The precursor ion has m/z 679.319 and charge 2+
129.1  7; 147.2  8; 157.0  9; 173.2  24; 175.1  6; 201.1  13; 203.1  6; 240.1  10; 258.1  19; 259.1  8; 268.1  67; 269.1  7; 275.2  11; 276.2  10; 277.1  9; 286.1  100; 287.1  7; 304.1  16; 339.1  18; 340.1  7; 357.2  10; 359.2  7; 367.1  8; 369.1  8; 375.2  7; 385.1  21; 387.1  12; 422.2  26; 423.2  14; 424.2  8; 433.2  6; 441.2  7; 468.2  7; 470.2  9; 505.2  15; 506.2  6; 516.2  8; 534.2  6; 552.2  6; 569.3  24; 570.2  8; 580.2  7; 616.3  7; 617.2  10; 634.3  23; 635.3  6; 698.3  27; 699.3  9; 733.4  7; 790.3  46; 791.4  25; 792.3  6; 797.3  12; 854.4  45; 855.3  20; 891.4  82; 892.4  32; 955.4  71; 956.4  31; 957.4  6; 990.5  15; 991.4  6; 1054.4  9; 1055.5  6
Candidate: VM[Oxidation]GHEGAGWLER (prob. 98%)
PTMs: oxidation on M2
Formula: C58H88N18O18S
Bonds covered: 3 of 11
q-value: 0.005
Source protein: Methyltransferase type 11 (Tery_2150, Q113E0)
Location: 65-76
Measured neutral mass: 1356.623 Da
Explained peaks: y1-H2O at 157.0 | y1 at 175.1 | b3-H2O at 286.1 | y2 or b3 at 304.1 | b4 at 441.2 | b5-H2O at 552.2 | b7 at 698.3 | b7 M+1 at 699.3 | y9 or b10 at 1054.4

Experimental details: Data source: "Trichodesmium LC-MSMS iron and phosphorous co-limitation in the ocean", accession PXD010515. The biological material was derived from Trichodesmium erythraeum IMS101. Sample details: strain: IMS101. The peptides result from digestion with trypsin. Mass spectrometer used: Orbitrap Fusion. Fragment m/z values are accurate only to about 0.5.